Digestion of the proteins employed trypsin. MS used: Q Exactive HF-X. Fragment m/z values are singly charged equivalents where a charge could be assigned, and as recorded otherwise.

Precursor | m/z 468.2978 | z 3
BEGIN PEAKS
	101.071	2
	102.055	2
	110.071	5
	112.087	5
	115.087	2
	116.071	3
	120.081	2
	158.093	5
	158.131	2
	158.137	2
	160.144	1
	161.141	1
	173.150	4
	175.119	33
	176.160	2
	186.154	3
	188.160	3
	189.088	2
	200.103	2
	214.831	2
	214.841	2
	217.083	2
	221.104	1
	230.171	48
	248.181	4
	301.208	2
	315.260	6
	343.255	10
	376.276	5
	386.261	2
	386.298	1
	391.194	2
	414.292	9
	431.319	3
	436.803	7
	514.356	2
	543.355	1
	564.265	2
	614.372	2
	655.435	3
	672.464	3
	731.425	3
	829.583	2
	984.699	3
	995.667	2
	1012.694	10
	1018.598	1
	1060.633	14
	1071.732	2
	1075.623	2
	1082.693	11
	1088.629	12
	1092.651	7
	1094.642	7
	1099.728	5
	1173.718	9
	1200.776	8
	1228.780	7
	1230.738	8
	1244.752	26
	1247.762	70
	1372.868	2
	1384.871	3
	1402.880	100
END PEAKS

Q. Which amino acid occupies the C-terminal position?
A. Arginine (R).

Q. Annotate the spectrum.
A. 175.12 is y1; 391.19 is y3; 1060.63 is y7; 343.26 is b1; 414.29 is b2; 655.44 is b4; 1012.69 is b5; 1099.73 is b6; 1228.78 is b7; 158.09 is y1-NH3; 731.43 is y4-NH3; 995.67 is b5-NH3; 1082.69 is b6-NH3; 315.26 is a1; 386.30 is a2; 514.36 is a3; 984.70 is a5; 1071.73 is a6; 1200.78 is a7; 1402.88 is parent; 101.07 is immonium Q; 102.06 is immonium E; 112.09 is immonium R-NH3; 230.17 is whole tag

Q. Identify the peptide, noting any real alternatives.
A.
  (+229.16)-LAQLK(+229.16)SER	99%

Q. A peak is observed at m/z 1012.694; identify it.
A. The ion observed at m/z 1012.694 is b5. It represents the first 5 residues (LAQLK), charge 1+.